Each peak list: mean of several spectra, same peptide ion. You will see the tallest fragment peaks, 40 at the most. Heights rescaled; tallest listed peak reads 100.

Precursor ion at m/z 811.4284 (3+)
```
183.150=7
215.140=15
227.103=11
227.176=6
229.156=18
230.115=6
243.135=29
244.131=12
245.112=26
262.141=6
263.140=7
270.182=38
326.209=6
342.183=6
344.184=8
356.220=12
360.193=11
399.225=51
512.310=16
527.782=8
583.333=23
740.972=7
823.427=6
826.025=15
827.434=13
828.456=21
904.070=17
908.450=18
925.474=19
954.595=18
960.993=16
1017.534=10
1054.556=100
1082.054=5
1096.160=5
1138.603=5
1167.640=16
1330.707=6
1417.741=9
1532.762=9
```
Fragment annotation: y2 at 262.14, y7 at 828.46, y9 at 1054.56, y9++ at 527.78, y10 at 1167.64, y11 at 1330.71, y12 at 1417.74, y13 at 1532.76, y14++ at 823.43, y16++ at 925.47, y17++ at 960.99, y18++ at 1017.53, y19++ at 1082.05, y20++ at 1138.60, b2 at 270.18, b3 at 399.23, b4 at 512.31, y2-H2O at 244.13, y2-NH3 at 245.11, int(LE-CO) at 215.14, int(PE) at 227.10, int(LE) at 243.14, int(LEL) at 356.22
Proposed peptide: [+43.0058]-ILELAGFLDSYIPEPERAIDK
Confidence: 99%
Modified residues: carbamylation on the N-terminus; Formula: C111H174N26O35; Monoisotopic mass: 2431.2635 Da; Matched intensity: 70%; Backbone bonds with an ion: 13 of 20

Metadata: Sample source (organism): Escherichia coli. Fragmentation type: HCD.